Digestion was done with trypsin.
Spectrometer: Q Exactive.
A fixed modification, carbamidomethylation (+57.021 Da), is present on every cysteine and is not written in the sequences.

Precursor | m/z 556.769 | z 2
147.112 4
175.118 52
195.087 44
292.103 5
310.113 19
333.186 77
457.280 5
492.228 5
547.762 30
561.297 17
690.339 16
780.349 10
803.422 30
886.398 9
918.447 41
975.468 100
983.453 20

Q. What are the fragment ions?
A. y1 at 175.118, y3 at 333.186, y5 at 561.297, y6 at 690.339, y7 at 803.422, y8 at 918.447, y9 at 975.468, b2 at 195.087, b3 at 310.113, b7 at 780.349, b3-H2O at 292.103, p-H2O^2+ at 547.762

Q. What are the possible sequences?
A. HGDLEIDTGR
Estimated probability: 0.99

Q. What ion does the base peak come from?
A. m/z 975.468, ion y9, the last 9 residues (GDLEIDTGR), charge 1+.

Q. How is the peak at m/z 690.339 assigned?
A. m/z 690.339 is due to y6, that is, the last 6 residues (EIDTGR), charge 1+.

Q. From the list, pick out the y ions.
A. y1, y3, y5, y6, y7, y8 and y9.

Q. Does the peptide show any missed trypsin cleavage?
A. None were missed.